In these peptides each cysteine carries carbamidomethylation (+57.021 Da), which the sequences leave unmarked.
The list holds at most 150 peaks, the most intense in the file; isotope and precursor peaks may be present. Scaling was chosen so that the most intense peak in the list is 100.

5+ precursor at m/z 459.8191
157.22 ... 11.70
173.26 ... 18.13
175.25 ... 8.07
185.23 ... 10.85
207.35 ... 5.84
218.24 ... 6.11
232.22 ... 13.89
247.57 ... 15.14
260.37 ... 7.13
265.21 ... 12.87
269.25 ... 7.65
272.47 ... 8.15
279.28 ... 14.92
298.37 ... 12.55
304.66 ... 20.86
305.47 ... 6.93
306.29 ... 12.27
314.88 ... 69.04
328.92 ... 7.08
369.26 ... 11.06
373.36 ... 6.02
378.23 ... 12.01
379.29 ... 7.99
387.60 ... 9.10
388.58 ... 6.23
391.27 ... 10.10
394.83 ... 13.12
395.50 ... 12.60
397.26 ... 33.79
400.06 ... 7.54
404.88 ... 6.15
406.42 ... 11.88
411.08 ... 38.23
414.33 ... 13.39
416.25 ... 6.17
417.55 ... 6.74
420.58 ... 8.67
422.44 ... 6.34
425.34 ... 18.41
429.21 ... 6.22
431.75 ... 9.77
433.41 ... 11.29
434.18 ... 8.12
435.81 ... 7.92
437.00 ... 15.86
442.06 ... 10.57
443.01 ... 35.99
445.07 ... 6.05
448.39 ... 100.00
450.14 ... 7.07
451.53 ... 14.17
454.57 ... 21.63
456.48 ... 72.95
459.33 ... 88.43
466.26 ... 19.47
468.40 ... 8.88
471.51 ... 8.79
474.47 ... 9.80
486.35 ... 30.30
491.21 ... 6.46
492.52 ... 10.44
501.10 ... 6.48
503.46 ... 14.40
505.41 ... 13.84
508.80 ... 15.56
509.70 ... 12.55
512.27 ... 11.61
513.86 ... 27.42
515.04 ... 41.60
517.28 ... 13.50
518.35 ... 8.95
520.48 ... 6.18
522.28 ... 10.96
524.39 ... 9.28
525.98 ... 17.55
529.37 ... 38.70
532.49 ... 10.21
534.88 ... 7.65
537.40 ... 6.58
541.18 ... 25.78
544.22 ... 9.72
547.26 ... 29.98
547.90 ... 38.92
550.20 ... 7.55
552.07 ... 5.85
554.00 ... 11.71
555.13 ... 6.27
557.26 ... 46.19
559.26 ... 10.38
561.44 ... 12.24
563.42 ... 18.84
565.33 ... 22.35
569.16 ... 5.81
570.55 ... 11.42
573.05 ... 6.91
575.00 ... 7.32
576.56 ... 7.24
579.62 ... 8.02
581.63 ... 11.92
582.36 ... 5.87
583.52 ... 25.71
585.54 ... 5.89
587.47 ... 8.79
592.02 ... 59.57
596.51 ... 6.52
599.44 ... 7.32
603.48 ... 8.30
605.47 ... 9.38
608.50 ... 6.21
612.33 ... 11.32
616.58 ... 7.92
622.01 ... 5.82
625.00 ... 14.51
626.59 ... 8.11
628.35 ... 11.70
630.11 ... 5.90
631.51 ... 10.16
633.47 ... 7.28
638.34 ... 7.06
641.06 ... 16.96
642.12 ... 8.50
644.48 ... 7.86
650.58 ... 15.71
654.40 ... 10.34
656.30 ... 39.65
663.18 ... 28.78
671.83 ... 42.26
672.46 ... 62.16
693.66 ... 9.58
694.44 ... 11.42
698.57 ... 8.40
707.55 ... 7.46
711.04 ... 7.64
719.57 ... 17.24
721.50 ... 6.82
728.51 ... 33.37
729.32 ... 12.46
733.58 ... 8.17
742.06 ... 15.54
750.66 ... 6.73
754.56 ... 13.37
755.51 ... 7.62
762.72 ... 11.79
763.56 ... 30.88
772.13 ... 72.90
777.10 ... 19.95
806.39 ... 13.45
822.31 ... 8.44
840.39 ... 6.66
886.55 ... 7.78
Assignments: y1 = 175.25; y2 = 232.22; y9^2 = 563.42; y10^2 = 592.02; y11^2 = 671.83; y11^3 = 448.39; y12^2 = 728.51; y12^3 = 486.35; y13^2 = 772.13; y13^3 = 515.04; b3 = 397.26; b5 = 656.30; b7 = 840.39; b5-H2O = 638.34; a3 = 369.26; b4 or b9^2 = 557.26
Call: CVHCVPSLCGVDHTERRGR [confident, 99%]
PTMs: only the fixed ones; Elemental formula: C91H151N35O29S3; Share of listed intensity explained: 23%; Protein match: Protein kinase C (PRKCG, A0A6J0TJ28); Residues: 141-159; Precursor neutral mass: 2294.059 Da; Order taken from the database: C1-H3, C4-V5, V11-R17

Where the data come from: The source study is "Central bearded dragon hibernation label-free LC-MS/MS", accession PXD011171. Biological source: Pogona vitticeps. Digest: trypsin. Source instrument: Orbitrap Fusion Lumos. Fragment tolerance: 0.5 m/z.